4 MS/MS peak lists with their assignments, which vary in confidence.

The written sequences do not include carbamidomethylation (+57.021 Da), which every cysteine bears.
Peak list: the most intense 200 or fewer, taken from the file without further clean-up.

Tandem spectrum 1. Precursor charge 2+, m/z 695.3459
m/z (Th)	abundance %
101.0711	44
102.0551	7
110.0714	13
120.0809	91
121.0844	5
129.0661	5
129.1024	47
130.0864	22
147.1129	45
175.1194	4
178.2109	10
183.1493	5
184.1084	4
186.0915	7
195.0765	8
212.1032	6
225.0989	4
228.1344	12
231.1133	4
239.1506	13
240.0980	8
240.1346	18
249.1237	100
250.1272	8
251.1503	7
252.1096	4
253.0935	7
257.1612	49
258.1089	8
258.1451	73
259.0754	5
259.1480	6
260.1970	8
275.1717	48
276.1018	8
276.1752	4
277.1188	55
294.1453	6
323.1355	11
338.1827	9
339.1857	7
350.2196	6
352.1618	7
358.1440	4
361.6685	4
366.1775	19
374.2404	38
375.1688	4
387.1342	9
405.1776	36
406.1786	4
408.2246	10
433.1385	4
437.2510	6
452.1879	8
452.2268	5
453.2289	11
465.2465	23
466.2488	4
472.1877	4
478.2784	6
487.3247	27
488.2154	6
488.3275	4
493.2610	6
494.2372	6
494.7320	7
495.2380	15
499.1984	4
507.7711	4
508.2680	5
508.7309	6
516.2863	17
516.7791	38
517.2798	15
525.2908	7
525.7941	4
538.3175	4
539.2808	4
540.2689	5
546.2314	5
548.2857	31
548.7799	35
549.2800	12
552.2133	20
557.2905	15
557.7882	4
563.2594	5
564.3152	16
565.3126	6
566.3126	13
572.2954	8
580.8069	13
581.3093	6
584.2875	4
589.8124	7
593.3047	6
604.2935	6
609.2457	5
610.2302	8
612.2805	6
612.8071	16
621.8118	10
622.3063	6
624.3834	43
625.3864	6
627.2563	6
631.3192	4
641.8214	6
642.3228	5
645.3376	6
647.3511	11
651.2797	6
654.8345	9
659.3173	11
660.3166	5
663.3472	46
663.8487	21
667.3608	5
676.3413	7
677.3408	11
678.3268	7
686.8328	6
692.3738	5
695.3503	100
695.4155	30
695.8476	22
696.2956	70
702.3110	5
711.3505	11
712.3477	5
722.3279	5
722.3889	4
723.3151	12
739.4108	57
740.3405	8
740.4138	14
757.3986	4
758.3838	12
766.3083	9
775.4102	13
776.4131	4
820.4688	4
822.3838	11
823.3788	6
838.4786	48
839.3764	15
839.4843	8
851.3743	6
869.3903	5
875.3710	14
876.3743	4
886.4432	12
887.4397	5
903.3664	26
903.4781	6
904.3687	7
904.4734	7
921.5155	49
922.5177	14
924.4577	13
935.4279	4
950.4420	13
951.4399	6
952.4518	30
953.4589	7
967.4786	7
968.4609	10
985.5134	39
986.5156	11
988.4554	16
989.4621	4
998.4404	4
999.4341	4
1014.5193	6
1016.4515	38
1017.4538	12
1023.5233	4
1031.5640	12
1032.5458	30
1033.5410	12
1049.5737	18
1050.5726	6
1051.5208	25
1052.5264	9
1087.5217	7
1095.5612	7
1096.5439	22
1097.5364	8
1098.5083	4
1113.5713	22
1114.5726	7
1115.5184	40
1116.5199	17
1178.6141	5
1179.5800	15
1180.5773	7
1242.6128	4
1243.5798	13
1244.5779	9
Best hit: FEQM[Oxidation]VDHLVQK
Match probability: 0.99
Close rivals: nothing close
Precursor neutral mass: 1388.677 Da; Order taken from the database: none
Ions assigned: 101.0711 imm. Q, 102.0551 imm. E, 110.0714 imm. H, 120.0809 imm. F, 121.0844 imm. F isotope, 129.1024 y1-18, 130.0864 y1-17, 147.1129 y1, 225.0989 int. DH-28, 228.1344 int. VQ, 240.0980 int. EQ-18, 249.1237 a2, 250.1272 a2 isotope, 251.1503 int. HL, 253.0935 int. DH, 257.1612 y2-18, 258.1089 int. EQ, 258.1451 y2-17, 259.1480 y2-17 isotope, 275.1717 y2, 276.1018 int. QM[Oxidation], 276.1752 y2 isotope, 277.1188 b2, 350.2196 int. HLV, 352.1618 int. VDH, 366.1775 int. DHL, 374.2404 y3, 375.1688 int. QM[Oxidation]V, 405.1776 b3, 406.1786 b3 isotope, 452.1879 b7(2+), 465.2465 int. VDHL, 466.2488 int. VDHL isotope, 478.2784 int. HLVQ, 487.3247 y4, 488.2154 b4-64, 488.3275 y4 isotope, 493.2610 y8(2+), 499.1984 int. M[Oxidation]VDH, 508.7309 b8(2+), 525.2908 y9-64(2+), 525.7941 y9-64(2+) isotope, 548.2857 y9-18(2+), 548.7799 y9-17(2+), 549.2800 y9-17(2+) isotope, 552.2133 b4, 557.2905 y9(2+), 557.7882 y9(2+) isotope, 589.8124 y10-64(2+), 612.8071 y10-18(2+), 621.8118 y10(2+), 622.3063 y10(2+) isotope, 624.3834 y5, 625.3864 y5 isotope, 651.2797 b5, 663.3472 precursor-64(2+), 663.8487 precursor-64(2+) isotope, 686.8328 precursor-17(2+), 695.3503 precursor(2+), 695.8476 precursor(2+) isotope, 702.3110 b6-64, 722.3889 y6-17, 739.4108 y6, 740.4138 y6 isotope, 766.3083 b6, 820.4688 y7-18, 838.4786 y7, 839.3764 b7-64, 839.4843 y7 isotope, 875.3710 a7, 876.3743 a7 isotope, 903.3664 b7, 904.3687 b7 isotope, 921.5155 y8-64, 922.5177 y8-64 isotope, 952.4518 b8-64, 953.4589 b8-64 isotope, 985.5134 y8, 986.5156 y8 isotope, 988.4554 a8, 989.4621 a8 isotope, 998.4404 b8-18, 999.4341 b8-17, 1016.4515 b8, 1017.4538 b8 isotope, 1049.5737 y9-64, 1050.5726 y9-64 isotope, 1051.5208 b9-64, 1052.5264 b9-64 isotope, 1087.5217 a9, 1095.5612 y9-18, 1096.5439 y9-17, 1097.5364 y9-17 isotope, 1113.5713 y9, 1114.5726 y9 isotope, 1115.5184 b9, 1116.5199 b9 isotope, 1178.6141 y10-64, 1179.5800 b10-64, 1180.5773 b10-64 isotope, 1242.6128 y10, 1243.5798 b10, 1244.5779 b10 isotope

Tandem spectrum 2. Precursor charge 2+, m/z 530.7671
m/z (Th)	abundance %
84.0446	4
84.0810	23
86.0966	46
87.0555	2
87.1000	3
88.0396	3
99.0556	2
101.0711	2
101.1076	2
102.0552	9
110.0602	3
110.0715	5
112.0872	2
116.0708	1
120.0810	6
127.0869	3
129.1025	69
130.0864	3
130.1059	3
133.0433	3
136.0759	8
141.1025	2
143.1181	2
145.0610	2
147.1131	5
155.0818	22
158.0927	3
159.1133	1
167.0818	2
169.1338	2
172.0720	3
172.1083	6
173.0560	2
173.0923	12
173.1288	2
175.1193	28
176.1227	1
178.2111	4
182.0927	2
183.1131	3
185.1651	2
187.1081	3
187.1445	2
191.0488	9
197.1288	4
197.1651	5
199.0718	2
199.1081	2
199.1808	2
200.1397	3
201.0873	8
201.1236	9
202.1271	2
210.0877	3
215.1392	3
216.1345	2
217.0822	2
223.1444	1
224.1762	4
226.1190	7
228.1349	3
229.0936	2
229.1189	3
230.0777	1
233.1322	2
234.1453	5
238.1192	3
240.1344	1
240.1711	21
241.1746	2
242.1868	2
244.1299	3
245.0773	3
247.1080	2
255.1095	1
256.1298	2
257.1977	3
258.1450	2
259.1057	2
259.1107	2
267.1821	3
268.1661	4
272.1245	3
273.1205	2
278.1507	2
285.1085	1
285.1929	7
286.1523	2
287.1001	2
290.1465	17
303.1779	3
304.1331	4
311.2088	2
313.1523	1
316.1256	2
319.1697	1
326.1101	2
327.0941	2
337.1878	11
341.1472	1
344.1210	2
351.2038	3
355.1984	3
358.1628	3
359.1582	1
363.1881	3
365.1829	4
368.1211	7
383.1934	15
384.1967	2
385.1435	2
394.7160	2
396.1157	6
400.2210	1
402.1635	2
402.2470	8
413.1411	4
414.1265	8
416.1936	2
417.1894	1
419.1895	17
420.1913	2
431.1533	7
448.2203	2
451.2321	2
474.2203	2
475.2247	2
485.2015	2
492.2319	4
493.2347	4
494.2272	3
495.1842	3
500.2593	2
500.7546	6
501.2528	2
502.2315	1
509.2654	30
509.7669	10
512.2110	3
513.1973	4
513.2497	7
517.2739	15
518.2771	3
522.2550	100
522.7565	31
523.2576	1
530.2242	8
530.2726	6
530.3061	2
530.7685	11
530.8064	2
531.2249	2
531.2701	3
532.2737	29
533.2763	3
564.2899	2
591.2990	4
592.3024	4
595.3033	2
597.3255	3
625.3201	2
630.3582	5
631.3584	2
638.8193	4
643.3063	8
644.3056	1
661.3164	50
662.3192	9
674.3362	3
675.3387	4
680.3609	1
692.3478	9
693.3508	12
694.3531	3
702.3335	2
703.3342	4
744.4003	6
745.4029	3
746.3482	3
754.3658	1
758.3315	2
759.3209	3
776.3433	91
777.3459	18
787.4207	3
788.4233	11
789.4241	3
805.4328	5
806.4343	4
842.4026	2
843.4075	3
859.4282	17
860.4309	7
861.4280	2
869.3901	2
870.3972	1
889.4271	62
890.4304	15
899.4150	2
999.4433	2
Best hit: unassigned
Precursor neutral mass: 1059.520 Da

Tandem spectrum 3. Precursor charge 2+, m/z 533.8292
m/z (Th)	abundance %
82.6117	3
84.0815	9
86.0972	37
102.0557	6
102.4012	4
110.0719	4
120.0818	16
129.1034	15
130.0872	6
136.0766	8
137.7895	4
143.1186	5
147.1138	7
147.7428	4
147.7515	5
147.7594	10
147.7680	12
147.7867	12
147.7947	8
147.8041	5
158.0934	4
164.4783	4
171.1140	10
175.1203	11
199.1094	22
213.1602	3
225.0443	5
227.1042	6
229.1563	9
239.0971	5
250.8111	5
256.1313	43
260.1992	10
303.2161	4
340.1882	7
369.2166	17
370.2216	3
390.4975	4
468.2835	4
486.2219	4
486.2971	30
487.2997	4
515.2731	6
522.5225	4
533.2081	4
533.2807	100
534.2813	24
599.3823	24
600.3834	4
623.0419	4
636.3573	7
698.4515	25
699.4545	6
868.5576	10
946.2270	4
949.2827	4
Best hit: [Acetyl]-NVILPLN[Deamidated]LK
Match probability: 0.99
Close rivals: nothing close
Precursor neutral mass: 1065.644 Da; Order taken from the database: N1-V2, L4-N7
Ions assigned: 84.0815 imm. K-17, 86.0972 imm. L/I, 129.1034 y1-18, 130.0872 y1-17, 147.1138 y1, 256.1313 b2, 260.1992 y2, 369.2166 b3, 370.2216 b3 isotope, 698.4515 y6, 699.4545 y6 isotope

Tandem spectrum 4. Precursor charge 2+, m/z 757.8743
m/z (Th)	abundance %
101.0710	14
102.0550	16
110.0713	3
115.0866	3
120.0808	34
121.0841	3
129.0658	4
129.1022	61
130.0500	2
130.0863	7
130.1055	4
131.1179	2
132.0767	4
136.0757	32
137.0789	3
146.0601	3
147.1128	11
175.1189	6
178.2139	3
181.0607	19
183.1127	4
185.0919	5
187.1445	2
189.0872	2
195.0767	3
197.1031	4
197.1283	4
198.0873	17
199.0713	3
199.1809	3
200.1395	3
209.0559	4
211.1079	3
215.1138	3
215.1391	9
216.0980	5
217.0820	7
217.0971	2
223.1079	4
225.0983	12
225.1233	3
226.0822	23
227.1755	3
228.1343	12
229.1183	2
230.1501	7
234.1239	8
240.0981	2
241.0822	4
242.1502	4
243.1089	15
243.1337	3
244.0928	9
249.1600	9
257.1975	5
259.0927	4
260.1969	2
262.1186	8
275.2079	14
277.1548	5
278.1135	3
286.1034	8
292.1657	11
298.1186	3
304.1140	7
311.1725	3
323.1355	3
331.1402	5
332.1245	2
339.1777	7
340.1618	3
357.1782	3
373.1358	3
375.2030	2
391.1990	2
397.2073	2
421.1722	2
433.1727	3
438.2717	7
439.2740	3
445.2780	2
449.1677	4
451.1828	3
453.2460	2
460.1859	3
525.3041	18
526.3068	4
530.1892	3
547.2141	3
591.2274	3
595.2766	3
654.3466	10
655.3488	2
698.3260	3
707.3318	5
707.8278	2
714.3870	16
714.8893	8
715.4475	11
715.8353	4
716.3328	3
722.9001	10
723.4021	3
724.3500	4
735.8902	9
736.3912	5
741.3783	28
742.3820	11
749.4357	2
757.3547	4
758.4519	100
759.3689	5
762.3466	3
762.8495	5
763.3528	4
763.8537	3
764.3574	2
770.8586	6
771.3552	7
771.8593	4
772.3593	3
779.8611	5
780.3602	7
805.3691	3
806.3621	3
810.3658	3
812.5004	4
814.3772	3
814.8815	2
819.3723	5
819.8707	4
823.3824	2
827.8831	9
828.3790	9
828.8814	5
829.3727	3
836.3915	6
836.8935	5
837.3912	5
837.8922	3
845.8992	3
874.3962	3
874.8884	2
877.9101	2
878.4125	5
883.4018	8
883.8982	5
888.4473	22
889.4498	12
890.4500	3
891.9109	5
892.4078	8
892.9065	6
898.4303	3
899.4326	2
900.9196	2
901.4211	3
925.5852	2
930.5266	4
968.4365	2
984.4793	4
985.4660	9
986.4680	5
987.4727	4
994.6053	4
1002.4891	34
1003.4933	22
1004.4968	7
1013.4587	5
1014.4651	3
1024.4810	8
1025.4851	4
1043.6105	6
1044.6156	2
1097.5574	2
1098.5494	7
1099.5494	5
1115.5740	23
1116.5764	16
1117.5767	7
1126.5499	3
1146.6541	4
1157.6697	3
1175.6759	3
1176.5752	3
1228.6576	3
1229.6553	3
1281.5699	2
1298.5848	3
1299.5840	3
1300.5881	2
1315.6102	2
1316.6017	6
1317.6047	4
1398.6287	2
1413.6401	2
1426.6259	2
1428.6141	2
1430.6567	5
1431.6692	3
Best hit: unassigned
Precursor neutral mass: 1513.734 Da

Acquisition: The sample was sourced from Borreliella burgdorferi.